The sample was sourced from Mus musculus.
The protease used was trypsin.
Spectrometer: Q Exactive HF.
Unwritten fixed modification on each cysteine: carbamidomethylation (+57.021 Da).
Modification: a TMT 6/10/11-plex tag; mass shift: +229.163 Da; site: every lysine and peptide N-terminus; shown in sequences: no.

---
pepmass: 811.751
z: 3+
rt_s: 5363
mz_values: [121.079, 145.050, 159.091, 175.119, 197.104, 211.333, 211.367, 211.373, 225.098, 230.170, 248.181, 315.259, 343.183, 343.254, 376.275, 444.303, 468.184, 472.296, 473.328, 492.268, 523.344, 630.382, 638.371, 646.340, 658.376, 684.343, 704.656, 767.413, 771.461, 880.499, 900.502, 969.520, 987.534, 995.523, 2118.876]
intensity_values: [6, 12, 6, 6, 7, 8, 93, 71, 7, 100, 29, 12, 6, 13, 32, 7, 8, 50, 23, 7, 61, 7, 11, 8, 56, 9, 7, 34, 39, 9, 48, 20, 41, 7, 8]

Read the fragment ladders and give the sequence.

Precursor neutral mass is 2432.231 Da (m/z 811.751, charge state 3+).

y series, C-terminal residue first, counted from water plus a proton (19.018):
y1 376.275: +357.257 = K(+229.16)
y2 523.344: +147.069 = F
y3 638.371: +115.027 = D
y4 767.413: +129.042 = E
y5 880.499: +113.086 = L/I
y6 995.523: +115.024 = D
Spacing between the final y ion and MH+: 1437.72 = a gap, left open

b series (read from the N-terminus; start 1.007, a proton):
b1 343.254: +342.247 = L/I with the terminal +229.16
b2 472.296: +129.042 = E
b3 658.376: +186.080 = W
b4 771.461: +113.085 = L/I
b5 900.502: +129.041 = E
b6 987.534: +87.032 = S

The complement of y 995.523 lies 451.19 from b 987.534: a gap, left open

Result: LEWLES[gap 451.19]DLEDFK, incomplete where a mass is shown. Any L could be I.

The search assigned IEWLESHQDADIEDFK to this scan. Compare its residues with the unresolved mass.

- HQDA: calculated 451.182, observed 451.19
Peptide mass: 2432.227 Da (calculated).

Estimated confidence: firm
Labelled peaks: 230.17 = cleaved tag, 523.34 = y(2), 658.38 = b(3), 472.30 = b(2), 900.50 = b(5), 987.53 = b(6), 771.46 = b(4), 767.41 = y(4), 376.28 = y(1), 969.52 = b(6)-H2O, 343.25 = b(1), 315.26 = a(1), 638.37 = y(3), 880.50 = y(5), 684.34 = b(9)++, 468.18 = int. SHQD, 225.10 = int. SH, 995.52 = y(6), 197.10 = int. SH-CO, 630.38 = a(3), 444.30 = a(2), 159.09 = W immonium